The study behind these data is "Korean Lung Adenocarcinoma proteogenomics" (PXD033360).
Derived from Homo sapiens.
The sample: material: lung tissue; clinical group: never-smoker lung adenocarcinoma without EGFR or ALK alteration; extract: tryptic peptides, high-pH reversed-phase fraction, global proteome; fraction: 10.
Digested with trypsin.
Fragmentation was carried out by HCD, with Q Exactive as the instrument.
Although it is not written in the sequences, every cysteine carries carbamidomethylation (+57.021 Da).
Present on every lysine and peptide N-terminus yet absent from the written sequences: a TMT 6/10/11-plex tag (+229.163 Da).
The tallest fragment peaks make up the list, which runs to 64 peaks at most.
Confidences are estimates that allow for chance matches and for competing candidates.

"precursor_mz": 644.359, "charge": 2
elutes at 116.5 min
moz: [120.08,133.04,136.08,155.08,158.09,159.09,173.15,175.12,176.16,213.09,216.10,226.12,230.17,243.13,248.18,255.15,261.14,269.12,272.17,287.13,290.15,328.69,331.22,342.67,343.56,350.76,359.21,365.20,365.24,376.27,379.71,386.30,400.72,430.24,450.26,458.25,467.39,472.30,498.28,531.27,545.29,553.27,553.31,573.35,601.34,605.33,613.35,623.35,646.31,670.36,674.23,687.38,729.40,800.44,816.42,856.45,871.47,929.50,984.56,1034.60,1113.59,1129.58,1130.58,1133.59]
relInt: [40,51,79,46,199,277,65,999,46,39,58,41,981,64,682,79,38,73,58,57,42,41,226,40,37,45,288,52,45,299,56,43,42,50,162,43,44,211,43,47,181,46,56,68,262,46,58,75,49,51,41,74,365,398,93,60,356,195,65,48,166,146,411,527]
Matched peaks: 158.09 [y1-NH3], 175.12 [y1], 230.17 [tag ion], 243.13 [internal LE], 287.13 [y2-NH3], 331.22 [a1], 359.21 [b1], 472.30 [b2], 573.35 [a3], 601.34 [b3], 670.36 [y6-NH3], 687.38 [y6], 729.40 [b4], 800.44 [b5], 816.42 [y7], 871.47 [b6], 929.50 [y8], 984.56 [b7], 1113.59 [b8]
Ranked matches:
  ELEQAALER (99%)
Chemical formula: C52[13C]4H95N14[15N]O19 | Calculated monoisotopic mass: 1286.7033 Da | Bonds covered: 8 of 8 | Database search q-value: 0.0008 | Measured neutral mass: 1286.703 Da | Order not shown by the fragments: none